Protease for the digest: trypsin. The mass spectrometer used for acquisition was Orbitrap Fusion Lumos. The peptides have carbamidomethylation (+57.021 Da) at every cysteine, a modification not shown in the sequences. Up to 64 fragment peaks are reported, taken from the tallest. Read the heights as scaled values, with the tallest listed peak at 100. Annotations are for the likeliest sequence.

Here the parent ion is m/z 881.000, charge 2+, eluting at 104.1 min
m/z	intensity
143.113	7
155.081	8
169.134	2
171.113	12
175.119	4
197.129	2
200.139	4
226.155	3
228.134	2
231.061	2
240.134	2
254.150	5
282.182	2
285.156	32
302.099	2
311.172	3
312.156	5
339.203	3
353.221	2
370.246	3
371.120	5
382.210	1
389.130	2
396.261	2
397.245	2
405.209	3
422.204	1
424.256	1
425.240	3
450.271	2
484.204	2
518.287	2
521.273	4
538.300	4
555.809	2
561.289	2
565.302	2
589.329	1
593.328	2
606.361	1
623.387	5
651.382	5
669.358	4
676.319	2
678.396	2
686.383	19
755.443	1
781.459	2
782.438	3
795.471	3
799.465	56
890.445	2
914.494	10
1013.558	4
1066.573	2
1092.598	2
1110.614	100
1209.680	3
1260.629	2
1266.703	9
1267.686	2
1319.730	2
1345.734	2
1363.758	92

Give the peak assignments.
175.119 y1
405.209 y3
518.287 y4
589.329 y5
686.383 y6
799.465 y7
914.494 y8
1013.558 y9
1110.614 y10
555.809 y10^2
1209.680 y11
1266.703 y12
1363.758 y13
171.113 b2
285.156 b3
651.382 b7
669.358 y6-NH3
781.459 y7-H2O
782.438 y7-NH3
1092.598 y10-H2O
1345.734 y13-H2O
623.387 a7
155.081 int(PG)
169.134 int(VP-CO)
197.129 int(VP)
200.139 int(IN-CO)
228.134 int(IN)
254.150 int(PGV)
282.182 int(LPA)
312.156 int(PVD)
353.221 int(GVPV)
382.210 int(NLPG)
425.240 int(PVDL)
450.271 int(PGVPV)
593.328 int(PVDLPA)

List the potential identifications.
GINLPGVPVDLPAITER, probability 99%
Likely co-fragmented peptide: DDASIIQETIDAEVDK, charge 2, m/z 881.42; its peaks: b2 231.061, b3 302.099, b4 389.130, y5 561.289, y6 676.319, y8 890.445, y11 1260.629